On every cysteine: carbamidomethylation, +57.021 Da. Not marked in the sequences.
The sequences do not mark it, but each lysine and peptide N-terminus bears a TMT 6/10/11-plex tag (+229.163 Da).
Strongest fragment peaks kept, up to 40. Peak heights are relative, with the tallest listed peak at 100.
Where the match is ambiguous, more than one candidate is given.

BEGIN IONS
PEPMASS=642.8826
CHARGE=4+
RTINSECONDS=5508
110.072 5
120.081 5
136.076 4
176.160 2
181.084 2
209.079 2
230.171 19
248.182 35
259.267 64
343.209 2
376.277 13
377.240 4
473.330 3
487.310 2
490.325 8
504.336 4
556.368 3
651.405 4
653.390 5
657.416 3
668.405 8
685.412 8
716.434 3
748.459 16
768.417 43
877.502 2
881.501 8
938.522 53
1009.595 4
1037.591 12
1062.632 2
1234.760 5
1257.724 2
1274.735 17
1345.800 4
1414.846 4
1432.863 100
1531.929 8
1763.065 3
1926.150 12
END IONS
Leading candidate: FLYDIGVVPTKEPFQK (prob. 0.99)
Modifications: only the fixed ones
Chemical formula: C115[13C]12H197N22[15N]3O30
Cleavages seen: 15 of 15
Species: Bacillus subtilis
Order taken from the database: none
Matched peaks: y8 at 1432.863 | b6 at 938.522 | b4 at 768.417 | cleaved tag at 230.171 | y4 at 748.459 | y1 at 376.277 | b7 at 1037.591 | b5 at 881.501 | internal PTKE at 685.412 | y9 at 1531.929 | b2 at 490.325 | y7++ at 668.405 | y6 at 1234.760 | b3 at 653.390 | immonium F at 120.081 | y2 at 504.336 | a7 at 1009.595 | y8-H2O at 1414.846 | b1 at 377.240 | immonium Y at 136.076 | y3 at 651.405 | internal PTK at 556.368 | y2-NH3 at 487.310 | y5 at 877.502

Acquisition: Species sampled: Bacillus subtilis PY79. The sample: strain: PY79; material: mature spores; extract: high pH reversed-phase peptide fraction; fraction: 8. Proteolysis: trypsin. The peptides were measured on Orbitrap Fusion.